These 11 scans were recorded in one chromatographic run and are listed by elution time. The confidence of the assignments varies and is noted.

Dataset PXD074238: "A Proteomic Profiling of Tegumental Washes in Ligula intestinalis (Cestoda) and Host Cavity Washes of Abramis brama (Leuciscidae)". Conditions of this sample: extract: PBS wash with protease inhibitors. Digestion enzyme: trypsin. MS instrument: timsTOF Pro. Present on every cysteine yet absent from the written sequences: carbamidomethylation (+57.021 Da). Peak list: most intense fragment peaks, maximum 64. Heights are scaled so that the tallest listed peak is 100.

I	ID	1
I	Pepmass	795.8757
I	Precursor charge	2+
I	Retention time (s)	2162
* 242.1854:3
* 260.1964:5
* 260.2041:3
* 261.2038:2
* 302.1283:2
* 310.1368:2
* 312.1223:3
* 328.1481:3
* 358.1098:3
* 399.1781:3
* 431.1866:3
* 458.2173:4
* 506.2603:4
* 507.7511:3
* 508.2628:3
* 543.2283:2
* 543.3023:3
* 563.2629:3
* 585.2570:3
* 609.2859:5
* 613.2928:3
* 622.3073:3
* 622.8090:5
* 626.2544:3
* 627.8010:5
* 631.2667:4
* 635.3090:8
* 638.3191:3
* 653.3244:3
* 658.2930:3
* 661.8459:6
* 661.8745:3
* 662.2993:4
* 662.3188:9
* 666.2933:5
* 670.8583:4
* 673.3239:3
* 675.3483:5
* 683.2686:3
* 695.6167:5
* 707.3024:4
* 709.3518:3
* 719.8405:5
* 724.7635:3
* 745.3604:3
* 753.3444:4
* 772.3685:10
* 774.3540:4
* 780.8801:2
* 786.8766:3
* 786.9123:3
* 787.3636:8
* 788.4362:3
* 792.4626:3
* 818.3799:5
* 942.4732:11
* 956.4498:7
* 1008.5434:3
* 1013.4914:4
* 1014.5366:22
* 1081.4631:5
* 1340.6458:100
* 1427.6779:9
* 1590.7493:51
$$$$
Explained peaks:
1590.7493 → p
942.4732 → y8
772.3685 → y6
1427.6779 → y13
635.3090 → y5
787.3636 → p-NH3++
956.4498 → b9
260.1964 → y2
666.2933 → b12++
506.2603 → y4
631.2667 → b6-H2O
1013.4914 → y9
242.1854 → y2-H2O
622.3073 → y11++
786.8766 → p-H2O++
563.2629 → y10-NH3++
613.2928 → y11-H2O++
431.1866 → b4-H2O
Likeliest peptide: YAP(ox)TEAGLHEMDIK
Conf.: low

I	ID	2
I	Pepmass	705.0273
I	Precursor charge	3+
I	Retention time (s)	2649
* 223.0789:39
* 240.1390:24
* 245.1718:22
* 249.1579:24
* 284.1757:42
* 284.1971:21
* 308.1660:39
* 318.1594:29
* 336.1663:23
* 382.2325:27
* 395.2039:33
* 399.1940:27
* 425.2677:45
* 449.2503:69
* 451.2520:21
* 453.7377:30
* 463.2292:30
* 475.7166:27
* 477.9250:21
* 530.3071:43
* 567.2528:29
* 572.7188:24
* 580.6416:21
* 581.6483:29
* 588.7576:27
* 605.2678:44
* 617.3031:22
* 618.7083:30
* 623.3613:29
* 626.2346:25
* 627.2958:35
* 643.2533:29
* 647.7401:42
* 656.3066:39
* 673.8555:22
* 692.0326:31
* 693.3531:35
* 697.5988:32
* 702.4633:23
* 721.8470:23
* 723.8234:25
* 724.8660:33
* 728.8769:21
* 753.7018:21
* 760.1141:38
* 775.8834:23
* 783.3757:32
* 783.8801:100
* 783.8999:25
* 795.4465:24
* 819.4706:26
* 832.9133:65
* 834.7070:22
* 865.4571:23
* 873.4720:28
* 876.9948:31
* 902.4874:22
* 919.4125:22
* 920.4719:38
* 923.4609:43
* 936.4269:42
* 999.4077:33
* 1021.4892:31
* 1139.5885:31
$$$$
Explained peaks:
449.2503 → b4
832.9133 → y14++
425.2677 → y3
530.3071 → b5-H2O
223.0789 → b2
308.1660 → a3
783.3757 → y13++
1021.4892 → y8-NH3
1139.5885 → y9
453.7377 → y7-NH3++
318.1594 → b3-H2O
873.4720 → b8
795.4465 → y6
336.1663 → b3
284.1971 → GLL internal
Likeliest peptide: (fo)-HGLLVPNNTTDQELQHIR
Conf.: low

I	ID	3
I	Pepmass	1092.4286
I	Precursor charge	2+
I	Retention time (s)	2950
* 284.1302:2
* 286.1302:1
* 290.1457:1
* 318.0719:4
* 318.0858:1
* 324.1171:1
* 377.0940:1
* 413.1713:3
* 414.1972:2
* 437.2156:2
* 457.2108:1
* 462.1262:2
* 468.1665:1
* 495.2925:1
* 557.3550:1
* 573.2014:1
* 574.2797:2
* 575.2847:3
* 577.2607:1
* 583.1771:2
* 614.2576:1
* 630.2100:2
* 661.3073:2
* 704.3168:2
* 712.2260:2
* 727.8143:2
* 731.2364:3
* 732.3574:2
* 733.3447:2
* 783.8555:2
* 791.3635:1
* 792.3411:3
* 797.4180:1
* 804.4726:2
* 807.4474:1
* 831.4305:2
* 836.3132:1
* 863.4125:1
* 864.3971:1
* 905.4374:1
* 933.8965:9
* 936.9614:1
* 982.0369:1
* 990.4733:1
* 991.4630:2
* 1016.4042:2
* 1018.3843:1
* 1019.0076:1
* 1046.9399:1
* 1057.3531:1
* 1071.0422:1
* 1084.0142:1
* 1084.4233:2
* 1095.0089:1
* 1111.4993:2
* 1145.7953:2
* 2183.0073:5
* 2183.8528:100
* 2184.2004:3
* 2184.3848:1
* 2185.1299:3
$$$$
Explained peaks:
2183.8528 → p
933.8965 → y17++
318.0719 → b2
792.3411 → y14++
712.2260 → b6-H2O
583.1771 → b5-H2O
574.2797 → y4
661.3073 → y5
437.2156 → y3
727.8143 → y13++
1057.3531 → b10-H2O
290.1457 → y2
Likeliest peptide: (fo)-ECPADECGAGVFMASHFDR
Conf.: low

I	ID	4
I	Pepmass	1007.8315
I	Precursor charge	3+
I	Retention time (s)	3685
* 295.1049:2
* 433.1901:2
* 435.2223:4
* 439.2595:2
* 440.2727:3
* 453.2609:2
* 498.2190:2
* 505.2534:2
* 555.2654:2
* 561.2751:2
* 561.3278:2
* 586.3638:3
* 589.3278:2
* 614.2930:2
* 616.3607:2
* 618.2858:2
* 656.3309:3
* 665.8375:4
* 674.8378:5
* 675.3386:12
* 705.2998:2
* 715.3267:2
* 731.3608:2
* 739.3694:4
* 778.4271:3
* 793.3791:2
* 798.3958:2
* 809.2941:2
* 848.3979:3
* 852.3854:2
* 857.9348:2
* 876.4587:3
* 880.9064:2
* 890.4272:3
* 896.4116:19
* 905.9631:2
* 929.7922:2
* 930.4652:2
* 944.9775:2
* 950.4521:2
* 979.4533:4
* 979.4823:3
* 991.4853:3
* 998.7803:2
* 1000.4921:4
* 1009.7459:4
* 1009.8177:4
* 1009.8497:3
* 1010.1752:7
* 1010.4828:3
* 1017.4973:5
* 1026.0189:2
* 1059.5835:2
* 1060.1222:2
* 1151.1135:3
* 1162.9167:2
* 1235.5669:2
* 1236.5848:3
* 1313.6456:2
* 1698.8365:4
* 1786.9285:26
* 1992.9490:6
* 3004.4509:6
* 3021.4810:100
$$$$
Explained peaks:
3021.4810 → p
1786.9285 → y16
896.4116 → y8
674.8378 → y12++
665.8375 → y12-H2O++
435.2223 → b4
739.3694 → y13++
991.4853 → y9-H2O
1235.5669 → b11
505.2534 → y9++
705.2998 → b6-H2O
Likeliest peptide: YASICQQN(deam)GLVPIVEPEILPDGDHDLK
Conf.: low

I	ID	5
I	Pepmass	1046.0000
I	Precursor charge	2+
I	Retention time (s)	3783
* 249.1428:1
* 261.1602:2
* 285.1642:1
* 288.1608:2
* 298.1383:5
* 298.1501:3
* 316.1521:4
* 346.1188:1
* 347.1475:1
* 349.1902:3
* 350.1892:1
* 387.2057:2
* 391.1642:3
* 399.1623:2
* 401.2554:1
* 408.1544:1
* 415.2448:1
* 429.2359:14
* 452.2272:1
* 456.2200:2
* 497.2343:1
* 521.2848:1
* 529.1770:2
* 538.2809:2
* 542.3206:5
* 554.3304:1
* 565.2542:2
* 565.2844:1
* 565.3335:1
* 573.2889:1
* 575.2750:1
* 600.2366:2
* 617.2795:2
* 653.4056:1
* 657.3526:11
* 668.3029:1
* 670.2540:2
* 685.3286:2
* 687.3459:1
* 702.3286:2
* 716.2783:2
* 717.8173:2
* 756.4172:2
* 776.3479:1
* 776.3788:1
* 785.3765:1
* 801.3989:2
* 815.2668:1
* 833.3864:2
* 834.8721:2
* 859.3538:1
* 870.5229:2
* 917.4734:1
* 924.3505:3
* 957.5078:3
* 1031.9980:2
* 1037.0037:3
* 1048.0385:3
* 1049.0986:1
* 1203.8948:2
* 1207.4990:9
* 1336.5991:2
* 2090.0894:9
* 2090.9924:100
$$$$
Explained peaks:
2090.9924 → p
429.2359 → b4
657.3526 → b6
1207.4990 → y10
298.1383 → b3-H2O
542.3206 → b5
316.1521 → b3
1037.0037 → p-H2O++
349.1902 → y3
288.1608 → a3
756.4172 → b7
668.3029 → y11++
Likeliest peptide: (fo)-SSILLDVKPWDDETDMAK
Conf.: high
Calculated monoisotopic mass: 2089.9878 Da; Matched intensity: 62%; Cleavages seen: 7 of 17; Order not fixed by the main ion series: S1-I3, P9-D15, M16-K18

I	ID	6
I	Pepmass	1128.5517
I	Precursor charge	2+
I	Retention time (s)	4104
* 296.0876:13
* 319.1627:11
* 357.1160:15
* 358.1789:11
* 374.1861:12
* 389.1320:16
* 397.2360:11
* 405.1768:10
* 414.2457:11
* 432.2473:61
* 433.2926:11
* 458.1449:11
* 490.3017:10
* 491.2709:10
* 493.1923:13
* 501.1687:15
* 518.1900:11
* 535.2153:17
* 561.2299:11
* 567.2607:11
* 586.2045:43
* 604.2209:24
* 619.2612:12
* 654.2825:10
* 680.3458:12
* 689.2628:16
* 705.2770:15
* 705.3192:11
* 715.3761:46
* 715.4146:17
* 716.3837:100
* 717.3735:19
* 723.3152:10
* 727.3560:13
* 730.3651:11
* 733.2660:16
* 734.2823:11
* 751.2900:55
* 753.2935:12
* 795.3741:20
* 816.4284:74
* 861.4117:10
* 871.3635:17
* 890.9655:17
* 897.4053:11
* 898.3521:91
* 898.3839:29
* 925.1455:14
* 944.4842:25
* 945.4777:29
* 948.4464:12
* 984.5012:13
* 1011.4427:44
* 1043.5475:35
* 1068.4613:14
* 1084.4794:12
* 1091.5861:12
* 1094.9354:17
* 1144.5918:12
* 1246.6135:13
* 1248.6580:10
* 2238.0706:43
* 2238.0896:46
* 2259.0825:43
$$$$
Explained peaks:
898.3521 → b8
816.4284 → y7
432.2473 → y4
751.2900 → b7
715.3761 → y6
1011.4427 → b9
586.2045 → b6-H2O
1043.5475 → y9
944.4842 → y8
604.2209 → b6
890.9655 → y15++
389.1320 → b4
733.2660 → b7-H2O
1144.5918 → y10
458.1449 → b5-H2O
319.1627 → y3
Likeliest peptide: DTN(deam)GSQFFITTVQTPWLDGK
Conf.: high
Calculated monoisotopic mass: 2255.0746 Da; Matched intensity: 41%; Cleavages seen: 13 of 19; Order not fixed by the main ion series: D1-G4, P15-W16, D18-K20

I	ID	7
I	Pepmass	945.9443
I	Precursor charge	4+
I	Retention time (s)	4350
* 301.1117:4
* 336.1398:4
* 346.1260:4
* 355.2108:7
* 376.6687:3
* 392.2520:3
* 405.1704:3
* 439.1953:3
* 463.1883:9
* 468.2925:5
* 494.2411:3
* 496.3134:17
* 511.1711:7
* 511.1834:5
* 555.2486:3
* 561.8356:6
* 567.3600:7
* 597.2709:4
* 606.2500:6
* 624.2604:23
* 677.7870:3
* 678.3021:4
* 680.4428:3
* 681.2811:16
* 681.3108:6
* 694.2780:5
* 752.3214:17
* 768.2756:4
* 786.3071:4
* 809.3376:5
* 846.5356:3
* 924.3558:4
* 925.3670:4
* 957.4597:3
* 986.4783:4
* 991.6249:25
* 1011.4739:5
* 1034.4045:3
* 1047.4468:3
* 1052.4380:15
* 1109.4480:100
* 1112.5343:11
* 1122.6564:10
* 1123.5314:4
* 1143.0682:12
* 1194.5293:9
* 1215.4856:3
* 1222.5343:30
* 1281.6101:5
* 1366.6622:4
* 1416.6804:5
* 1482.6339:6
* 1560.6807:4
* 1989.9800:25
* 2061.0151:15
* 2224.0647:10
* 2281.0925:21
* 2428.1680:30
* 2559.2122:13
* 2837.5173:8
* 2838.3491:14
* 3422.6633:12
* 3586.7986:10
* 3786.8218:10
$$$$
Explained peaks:
1109.4480 → b11
1222.5343 → b12
991.6249 → y9
624.2604 → b5
752.3214 → b7
496.3134 → y9++
681.2811 → b6
1052.4380 → b10
1122.6564 → y10
1194.5293 → a12
355.2108 → y3
567.3600 → y5
561.8356 → y10++
1482.6339 → b14-H2O
606.2500 → b5-H2O
809.3376 → b8
511.1834 → b4
468.2925 → y4
301.1117 → GDQ internal
925.3670 → b9 13C
346.1260 → TDE internal
924.3558 → b9
1034.4045 → b10-H2O
376.6687 → b7++
439.1953 → FGYA internal
680.4428 → y6
405.1704 → b8++
Likeliest peptide: HEEDIGAGDQGLMFGYATDETEECMPLTIVLAHK at M+3
Conf.: high
Calculated monoisotopic mass: 3776.7008 Da; Matched intensity: 54%; Cleavages seen: 15 of 33; Order not fixed by the main ion series: H1-D4, M13-C24, P26-T28, A32-K34

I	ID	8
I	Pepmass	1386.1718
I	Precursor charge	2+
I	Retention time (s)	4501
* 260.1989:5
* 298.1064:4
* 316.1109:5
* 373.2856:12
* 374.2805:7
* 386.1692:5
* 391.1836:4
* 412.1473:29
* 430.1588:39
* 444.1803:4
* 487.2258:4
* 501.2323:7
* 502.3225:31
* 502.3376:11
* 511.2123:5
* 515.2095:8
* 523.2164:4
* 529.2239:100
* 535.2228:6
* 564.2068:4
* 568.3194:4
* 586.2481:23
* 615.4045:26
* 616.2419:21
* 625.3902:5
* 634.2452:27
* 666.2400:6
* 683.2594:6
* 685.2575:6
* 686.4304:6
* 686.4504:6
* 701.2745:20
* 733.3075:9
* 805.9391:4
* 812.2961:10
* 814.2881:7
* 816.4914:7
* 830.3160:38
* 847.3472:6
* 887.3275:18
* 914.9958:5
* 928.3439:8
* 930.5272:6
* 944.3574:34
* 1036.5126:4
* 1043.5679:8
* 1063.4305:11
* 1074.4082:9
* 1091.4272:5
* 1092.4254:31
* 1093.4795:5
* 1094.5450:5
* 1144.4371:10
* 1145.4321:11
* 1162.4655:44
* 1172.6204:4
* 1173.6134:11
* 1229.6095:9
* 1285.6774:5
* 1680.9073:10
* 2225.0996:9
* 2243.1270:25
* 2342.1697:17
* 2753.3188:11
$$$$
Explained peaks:
529.2239 → b5
1162.4655 → b12
430.1588 → b4
830.3160 → b8
944.3574 → b10
502.3225 → y4
412.1473 → b4-H2O
615.4045 → y5
2243.1270 → y21
586.2481 → b6
701.2745 → b7
887.3275 → b9
2342.1697 → y22
373.2856 → y3
1063.4305 → a11
1145.4321 → b12-NH3
1144.4371 → b12-H2O
812.2961 → b8-H2O
1680.9073 → y15
2225.0996 → y21-H2O
1074.4082 → b11-NH3
1043.5679 → y9
501.2323 → a5
683.2594 → b7-H2O
686.4504 → y6
511.2123 → b5-H2O
260.1989 → y2
1091.4272 → b11
1285.6774 → y11
316.1109 → b3
386.1692 → NVGD internal
1172.6204 → y10
298.1064 → b3-H2O
Likeliest peptide: (fo)-DATNVGDEGGFAPNILENNEALELLK
Conf.: high
Calculated monoisotopic mass: 2770.3297 Da; Matched intensity: 70%; Cleavages seen: 18 of 25; Order not fixed by the main ion series: D1-T3, P13-I15, N18-E20, L25-K26

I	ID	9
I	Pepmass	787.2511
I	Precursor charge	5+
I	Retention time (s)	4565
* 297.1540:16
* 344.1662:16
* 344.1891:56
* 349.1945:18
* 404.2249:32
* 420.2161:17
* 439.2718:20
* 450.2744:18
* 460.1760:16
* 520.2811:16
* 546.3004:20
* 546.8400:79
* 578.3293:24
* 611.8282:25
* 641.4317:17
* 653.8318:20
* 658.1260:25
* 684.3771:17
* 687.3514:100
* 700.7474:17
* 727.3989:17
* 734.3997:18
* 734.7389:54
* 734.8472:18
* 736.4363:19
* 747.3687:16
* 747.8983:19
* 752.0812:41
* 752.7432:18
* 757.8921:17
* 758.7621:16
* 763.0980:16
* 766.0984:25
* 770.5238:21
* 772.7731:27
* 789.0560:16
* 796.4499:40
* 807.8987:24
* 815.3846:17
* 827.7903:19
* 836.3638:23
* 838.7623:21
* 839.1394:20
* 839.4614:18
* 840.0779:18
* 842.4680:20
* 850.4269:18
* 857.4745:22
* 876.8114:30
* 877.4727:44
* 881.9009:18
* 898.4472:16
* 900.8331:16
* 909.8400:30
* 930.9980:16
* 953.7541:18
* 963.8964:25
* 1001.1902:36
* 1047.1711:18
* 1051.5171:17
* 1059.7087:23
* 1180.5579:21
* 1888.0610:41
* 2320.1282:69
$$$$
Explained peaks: no assignments
Likeliest peptide: unassigned

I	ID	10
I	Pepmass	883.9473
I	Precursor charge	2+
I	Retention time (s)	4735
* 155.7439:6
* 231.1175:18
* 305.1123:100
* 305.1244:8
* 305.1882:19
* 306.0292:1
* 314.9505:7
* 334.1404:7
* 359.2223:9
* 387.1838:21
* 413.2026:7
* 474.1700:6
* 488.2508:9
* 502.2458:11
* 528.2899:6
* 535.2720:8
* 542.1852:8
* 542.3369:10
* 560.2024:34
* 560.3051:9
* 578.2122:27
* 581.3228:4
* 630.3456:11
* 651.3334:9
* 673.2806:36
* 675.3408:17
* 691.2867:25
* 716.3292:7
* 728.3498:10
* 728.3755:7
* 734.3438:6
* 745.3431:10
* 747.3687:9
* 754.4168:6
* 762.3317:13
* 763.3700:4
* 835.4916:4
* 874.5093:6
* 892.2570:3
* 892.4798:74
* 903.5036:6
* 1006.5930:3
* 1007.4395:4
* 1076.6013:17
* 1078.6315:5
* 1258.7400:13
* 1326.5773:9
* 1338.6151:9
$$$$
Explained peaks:
305.1123 → b2
892.4798 → y8
673.2806 → b6-H2O
560.2024 → b5-H2O
578.2122 → b5
691.2867 → b6
675.3408 → PFLETS internal
1076.6013 → y10
762.3317 → b7
630.3456 → y6-H2O
535.2720 → y5
334.1404 → FAD internal
Likeliest peptide: (fo)-EFADSLAIPFLETSAK
Conf.: low

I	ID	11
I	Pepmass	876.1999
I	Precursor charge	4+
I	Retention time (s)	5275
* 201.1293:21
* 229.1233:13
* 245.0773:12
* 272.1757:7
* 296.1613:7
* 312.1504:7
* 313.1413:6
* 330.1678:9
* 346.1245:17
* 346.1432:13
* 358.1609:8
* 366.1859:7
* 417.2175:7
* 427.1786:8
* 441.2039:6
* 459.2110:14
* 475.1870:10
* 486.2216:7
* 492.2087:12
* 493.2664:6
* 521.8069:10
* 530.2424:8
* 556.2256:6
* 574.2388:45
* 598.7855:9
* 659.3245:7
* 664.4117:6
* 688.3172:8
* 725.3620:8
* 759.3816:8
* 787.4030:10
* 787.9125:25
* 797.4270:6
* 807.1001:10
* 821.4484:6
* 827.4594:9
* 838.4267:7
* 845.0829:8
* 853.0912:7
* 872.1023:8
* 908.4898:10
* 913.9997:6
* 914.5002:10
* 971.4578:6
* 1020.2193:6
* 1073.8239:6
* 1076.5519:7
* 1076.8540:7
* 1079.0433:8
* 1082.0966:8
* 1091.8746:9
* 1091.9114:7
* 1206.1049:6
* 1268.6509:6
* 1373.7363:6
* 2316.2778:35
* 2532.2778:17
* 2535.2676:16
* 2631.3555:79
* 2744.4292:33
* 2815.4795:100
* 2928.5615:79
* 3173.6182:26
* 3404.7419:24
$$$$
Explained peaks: no assignments
Likeliest peptide: unknown